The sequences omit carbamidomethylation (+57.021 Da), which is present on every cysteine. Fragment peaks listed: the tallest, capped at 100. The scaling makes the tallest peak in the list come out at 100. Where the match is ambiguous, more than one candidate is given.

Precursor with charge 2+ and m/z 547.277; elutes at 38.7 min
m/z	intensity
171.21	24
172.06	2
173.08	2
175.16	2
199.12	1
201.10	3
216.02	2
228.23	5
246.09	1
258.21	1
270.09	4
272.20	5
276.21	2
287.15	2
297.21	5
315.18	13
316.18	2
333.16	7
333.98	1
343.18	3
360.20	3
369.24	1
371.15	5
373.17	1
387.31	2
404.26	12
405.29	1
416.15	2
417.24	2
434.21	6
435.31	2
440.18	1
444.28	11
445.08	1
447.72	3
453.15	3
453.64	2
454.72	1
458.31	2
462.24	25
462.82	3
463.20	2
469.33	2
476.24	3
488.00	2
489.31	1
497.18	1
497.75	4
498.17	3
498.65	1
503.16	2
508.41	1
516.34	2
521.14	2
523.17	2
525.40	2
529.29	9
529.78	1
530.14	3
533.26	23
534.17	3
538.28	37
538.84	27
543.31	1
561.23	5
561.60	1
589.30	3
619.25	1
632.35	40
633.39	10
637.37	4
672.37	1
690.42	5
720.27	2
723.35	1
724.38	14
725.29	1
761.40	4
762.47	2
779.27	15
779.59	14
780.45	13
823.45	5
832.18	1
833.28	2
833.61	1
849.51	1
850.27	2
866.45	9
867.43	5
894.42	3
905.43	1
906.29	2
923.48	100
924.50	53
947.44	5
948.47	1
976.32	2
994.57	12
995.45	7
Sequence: VAGSFVEAGEK 99%
Elemental formula: C48H76N12O17; Theoretical neutral mass: 1092.5451 Da; Bonds covered: 10 of 10; Protein match: Acetyl-CoA carboxylase (AB1Y20_000719, A0AB34K683); Organism: Prymnesium parvum
Assignments: y9 923.48, y9 M+1 924.50, y6 632.35, precursor-H2O^2+ 538.28, b5 462.24, b2 171.21, y5 533.26, y7 779.27, b4 315.18, y4 404.26, y10 994.57, b5-H2O 444.28, y6 M+1 633.39, y8 866.45, y10 M+1 995.45, y3 333.16, b3 228.23, b10 947.44, b4-H2O 297.21, b7 690.42, y8 M+1 867.43, b6 561.23, y10^2+ 497.75, y5 M+1 534.17, y2 276.21, b5-H2O M+1 445.08, y4 M+1 405.29, b10 M+1 948.47

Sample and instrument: The sample comes from Prymnesium parvum. Sample details: strain: 12B1; material: lyophilized cell pellet; extract: tryptic peptides (urea/SDS lysate). The protease used was trypsin. Instrument: Orbitrap Fusion, CID. The fragment scans are low resolution (about ±0.5 m/z).